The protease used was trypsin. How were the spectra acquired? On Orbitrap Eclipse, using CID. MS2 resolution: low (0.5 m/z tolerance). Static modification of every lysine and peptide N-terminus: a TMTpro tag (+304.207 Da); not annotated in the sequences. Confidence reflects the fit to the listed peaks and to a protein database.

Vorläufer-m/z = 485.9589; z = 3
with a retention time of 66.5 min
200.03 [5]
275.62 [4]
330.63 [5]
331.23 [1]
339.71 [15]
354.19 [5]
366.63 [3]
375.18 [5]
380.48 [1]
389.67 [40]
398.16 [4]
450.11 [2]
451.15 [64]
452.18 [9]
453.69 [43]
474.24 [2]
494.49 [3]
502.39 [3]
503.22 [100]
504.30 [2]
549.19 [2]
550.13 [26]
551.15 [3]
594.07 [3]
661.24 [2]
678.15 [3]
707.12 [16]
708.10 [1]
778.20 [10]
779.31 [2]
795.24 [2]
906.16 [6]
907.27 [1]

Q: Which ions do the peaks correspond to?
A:
- 451.15: y1 +K
- 550.13: y2 +V
- 275.62: y2++
- 678.15: y3 +Q
- 339.71: y3++
- 375.18: y4++ +A
- 594.07: b3 +SSD
- 707.12: b4 +I
- 354.19: b4++
- 778.20: b5 +A
- 389.67: b5++
- 906.16: b6 +Q
- 453.69: b6++
- 503.22: b7++ +V
- 661.24: y3-NH3
- 452.18: y1 13C
- 551.15: y2 13C
- 708.10: b4 13C
- 779.31: b5 13C
- 907.27: b6 13C

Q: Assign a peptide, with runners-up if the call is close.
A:
1) SSDIAQVK, almost certain

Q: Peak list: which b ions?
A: b3, b4, b5, b6 and b7.

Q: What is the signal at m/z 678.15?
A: The peak at m/z 678.15 is assigned to y3, which represents the last 3 residues (QVK), charge 1+.